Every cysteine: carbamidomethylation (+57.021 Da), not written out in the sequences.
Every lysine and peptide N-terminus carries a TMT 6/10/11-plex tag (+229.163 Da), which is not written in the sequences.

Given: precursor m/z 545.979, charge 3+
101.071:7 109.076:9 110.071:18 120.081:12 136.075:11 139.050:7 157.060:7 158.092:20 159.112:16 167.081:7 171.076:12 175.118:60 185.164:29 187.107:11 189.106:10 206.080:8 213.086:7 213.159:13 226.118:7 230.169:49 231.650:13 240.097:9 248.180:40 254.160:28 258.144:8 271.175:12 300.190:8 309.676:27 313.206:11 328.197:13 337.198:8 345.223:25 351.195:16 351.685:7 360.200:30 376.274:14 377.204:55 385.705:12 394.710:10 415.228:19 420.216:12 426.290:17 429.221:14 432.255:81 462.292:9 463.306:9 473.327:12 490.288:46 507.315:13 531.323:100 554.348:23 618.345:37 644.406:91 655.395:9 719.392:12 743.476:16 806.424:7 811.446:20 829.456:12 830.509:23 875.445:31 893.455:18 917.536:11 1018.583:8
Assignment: M[Oxidation]LQTSSVLVSGLR - almost certain, 99%
Molecular formula: C67[13C]4H127N18[15N]O22S; Calculated monoisotopic mass: 1634.9228 Da; Bond coverage: 11 of 12; Protein match: Ubiquitin-like modifier-activating enzyme 1 (Uba1, Q02053); Residues whose order the peaks leave open: G11-L12
Ions assigned: 531.323: y5 | 644.406: y6 | 432.255: y4 | 175.118: y1 | 377.204: b1 | 230.169: cleaved tag | 490.288: b2 | 618.345: b3 | 875.445: b6-H2O | 185.164: internal VL-CO | 345.223: y3 | 830.509: y8 | 554.348: b3-CH4SO | 158.092: y1-NH3 | 415.228: y4-NH3 | 893.455: b6 | 426.290: b2-CH4SO | 159.112: internal SV-CO | 743.476: y7 | 328.197: y3-NH3 | 213.159: internal VL | 829.456: b6-CH4SO | 271.175: y2-NH3 | 719.392: b4 | 187.107: internal SV | 917.536: y9 | 462.292: a2 | 655.395: b4-CH4SO | 300.190: internal SVL | 258.144: internal SGL | 1018.583: y10 | 101.071: imm Q | 806.424: b5

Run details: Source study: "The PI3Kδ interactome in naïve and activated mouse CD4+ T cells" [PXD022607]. The origin of the sample is Mus musculus. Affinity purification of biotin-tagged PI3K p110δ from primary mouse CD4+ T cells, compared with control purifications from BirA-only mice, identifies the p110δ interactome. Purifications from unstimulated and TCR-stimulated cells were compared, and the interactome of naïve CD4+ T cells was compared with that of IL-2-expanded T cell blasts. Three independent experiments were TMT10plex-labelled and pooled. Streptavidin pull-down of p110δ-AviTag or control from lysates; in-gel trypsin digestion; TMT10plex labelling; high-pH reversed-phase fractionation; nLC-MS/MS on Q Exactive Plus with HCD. Recorded for this sample: material: CD4+ T cell blasts; extract: streptavidin affinity purification; mixed: p110δ-AviTag vs control pull-down, unstimulated vs TCR-stimulated. The sample was digested using trypsin. The instrument in this experiment was Q Exactive Plus; ions were fragmented by HCD.